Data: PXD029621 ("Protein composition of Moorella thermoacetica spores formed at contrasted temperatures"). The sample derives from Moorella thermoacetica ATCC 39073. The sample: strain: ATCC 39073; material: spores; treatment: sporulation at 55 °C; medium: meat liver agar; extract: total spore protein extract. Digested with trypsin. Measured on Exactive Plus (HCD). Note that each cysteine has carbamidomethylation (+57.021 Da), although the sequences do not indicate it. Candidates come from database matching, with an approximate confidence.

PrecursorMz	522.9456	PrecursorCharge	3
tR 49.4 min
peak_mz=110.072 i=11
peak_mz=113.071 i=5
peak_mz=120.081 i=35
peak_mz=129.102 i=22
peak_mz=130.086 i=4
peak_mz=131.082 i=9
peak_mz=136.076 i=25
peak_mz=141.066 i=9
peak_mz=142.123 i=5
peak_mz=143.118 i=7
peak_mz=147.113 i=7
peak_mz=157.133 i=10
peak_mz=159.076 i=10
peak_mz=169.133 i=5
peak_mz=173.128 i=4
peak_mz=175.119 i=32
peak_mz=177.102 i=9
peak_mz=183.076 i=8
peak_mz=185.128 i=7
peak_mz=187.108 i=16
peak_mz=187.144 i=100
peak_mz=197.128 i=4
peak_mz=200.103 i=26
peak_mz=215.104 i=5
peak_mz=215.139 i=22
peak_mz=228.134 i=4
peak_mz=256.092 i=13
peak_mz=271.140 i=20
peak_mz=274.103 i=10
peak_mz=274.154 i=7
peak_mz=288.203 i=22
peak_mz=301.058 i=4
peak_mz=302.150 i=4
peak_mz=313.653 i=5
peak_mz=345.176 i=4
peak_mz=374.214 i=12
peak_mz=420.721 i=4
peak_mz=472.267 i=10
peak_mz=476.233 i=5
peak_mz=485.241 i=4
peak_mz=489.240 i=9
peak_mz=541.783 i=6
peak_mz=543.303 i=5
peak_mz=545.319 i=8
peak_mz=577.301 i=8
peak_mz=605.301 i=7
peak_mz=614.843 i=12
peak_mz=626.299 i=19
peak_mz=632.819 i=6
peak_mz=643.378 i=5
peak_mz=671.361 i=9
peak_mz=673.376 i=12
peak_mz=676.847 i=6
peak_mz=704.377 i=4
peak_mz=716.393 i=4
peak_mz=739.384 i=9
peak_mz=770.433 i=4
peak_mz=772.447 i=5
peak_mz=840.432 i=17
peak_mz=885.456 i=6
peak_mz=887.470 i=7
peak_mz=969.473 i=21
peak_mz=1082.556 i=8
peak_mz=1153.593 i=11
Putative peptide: TIAQAIETIHDQAR (confidence 0.99)
Intensity explained: 52%
Observed mass: 1565.815 Da
Peak identities:
a(2): 187.144
y(1): 175.119
int(AQ): 200.103
b(2): 215.139
y(8): 969.473
int(AQA): 271.140
y(5): 626.299
y(7): 840.432
y(3): 374.214
y(10): 1153.593
imm. H: 110.072
int(IA-CO): 157.133
y(6): 739.384
y(4): 489.240
y(10)++: 577.301
y(9): 1082.556
int(IA): 185.128
y(11)-NH3++: 632.819
y(12)++: 676.847
y(9)++: 541.783
y(8)-H2O++: 476.233
y(5)++: 313.653
y(8)++: 485.241
b(2)-H2O: 197.128
y(7)++: 420.721